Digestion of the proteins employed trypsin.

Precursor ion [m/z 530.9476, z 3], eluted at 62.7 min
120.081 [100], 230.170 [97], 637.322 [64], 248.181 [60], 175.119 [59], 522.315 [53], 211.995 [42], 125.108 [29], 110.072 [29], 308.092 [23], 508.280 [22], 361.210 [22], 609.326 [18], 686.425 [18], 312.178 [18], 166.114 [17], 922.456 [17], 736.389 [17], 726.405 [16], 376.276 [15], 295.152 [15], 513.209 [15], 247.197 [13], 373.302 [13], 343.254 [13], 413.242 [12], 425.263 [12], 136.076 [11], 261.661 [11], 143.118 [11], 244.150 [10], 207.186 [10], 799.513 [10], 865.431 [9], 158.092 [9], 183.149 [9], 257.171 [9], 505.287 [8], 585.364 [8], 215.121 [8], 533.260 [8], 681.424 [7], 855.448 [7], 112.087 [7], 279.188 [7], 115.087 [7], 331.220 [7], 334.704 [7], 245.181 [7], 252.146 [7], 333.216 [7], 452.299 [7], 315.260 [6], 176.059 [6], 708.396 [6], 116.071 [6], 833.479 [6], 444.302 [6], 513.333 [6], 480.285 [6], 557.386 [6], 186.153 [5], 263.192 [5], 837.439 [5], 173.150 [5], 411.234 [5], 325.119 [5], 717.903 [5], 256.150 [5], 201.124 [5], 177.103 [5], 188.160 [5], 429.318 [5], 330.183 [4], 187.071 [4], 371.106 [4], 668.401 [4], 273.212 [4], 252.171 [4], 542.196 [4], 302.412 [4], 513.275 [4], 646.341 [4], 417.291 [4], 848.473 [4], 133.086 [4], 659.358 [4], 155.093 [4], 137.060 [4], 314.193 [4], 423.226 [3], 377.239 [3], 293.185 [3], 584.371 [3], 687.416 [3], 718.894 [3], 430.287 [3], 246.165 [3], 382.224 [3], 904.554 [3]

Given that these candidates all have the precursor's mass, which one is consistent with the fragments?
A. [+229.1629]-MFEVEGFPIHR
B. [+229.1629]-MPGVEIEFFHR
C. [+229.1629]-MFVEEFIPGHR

(A)
Match counts for b and y ions: 13 for A, 3 for B and 8 for C.

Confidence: 0.99
Annotated peaks:
* 120.081 = F immonium
* 230.170 = whole tag
* 637.322 = b3+
* 175.119 = y1+
* 522.315 = y4+
* 110.072 = H immonium
* 508.280 = b2+
* 361.210 = b1+
* 609.326 = a3+
* 312.178 = y2+
* 922.456 = b6+
* 736.389 = b4+
* 726.405 = y6+
* 295.152 = y2-NH3+
* 425.263 = y3+
* 261.661 = y4++
* 865.431 = b5+
* 158.092 = y1-NH3+
* 505.287 = y4-NH3+
* 855.448 = y7+
* 112.087 = R-NH3 immonium
* 333.216 = a1+
* 708.396 = a4+
* 480.285 = a2+
* 837.439 = y7-H2O+
* 187.071 = internal EG